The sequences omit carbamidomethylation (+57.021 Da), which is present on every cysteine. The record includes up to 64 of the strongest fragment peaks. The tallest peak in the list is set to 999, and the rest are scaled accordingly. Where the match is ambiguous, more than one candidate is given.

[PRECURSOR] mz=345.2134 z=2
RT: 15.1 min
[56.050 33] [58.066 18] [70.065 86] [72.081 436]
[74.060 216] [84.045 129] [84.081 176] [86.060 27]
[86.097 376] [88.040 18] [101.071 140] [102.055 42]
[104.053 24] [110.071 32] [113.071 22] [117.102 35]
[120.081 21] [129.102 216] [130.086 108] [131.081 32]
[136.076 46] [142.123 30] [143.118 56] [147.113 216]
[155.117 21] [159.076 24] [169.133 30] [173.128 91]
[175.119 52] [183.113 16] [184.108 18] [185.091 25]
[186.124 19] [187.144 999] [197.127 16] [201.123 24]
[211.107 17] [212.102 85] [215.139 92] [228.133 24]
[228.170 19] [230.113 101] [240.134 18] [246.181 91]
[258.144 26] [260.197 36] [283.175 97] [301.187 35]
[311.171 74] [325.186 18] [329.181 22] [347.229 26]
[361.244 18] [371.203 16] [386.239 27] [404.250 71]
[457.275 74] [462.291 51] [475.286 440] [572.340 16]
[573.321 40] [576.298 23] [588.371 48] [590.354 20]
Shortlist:
* TLAGTVK: 0.99
Chemical formula: C30H56N8O10
Calculated mass: 688.4119 Da
Share of listed intensity explained: 75%
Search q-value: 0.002
Precursor neutral mass: 688.412 Da
Fragment assignments: 72.081 imm(V) | 74.060 a1 | 84.081 imm(K-NH3) | 86.097 imm(L/I) | 129.102 y1-H2O | 130.086 y1-NH3 | 131.081 int GT-CO | 147.113 y1 | 159.076 int GT | 173.128 int TV-CO | 183.113 int TV-H2O | 187.144 a2 | 197.127 b2-H2O | 201.123 int TV | 212.102 int AGT-H2O | 215.139 b2 | 228.170 y2-H2O | 230.113 int AGT | 240.134 int GTV-H2O | 246.181 y2 | 258.144 int GTV | 325.186 b4-H2O | 329.181 int AGTV | 347.229 y3 | 386.239 y4-H2O | 404.250 y4 | 457.275 y5-H2O | 475.286 y5 | 588.371 y6

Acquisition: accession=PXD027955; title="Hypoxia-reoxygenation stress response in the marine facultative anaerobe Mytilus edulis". The sample is from Mytilus edulis. Sample conditions: material: digestive gland mitochondria; extract: phosphoprotein enrichment; treatment: normoxic control. The peptides result from digestion with trypsin. The instrument used was Q Exactive.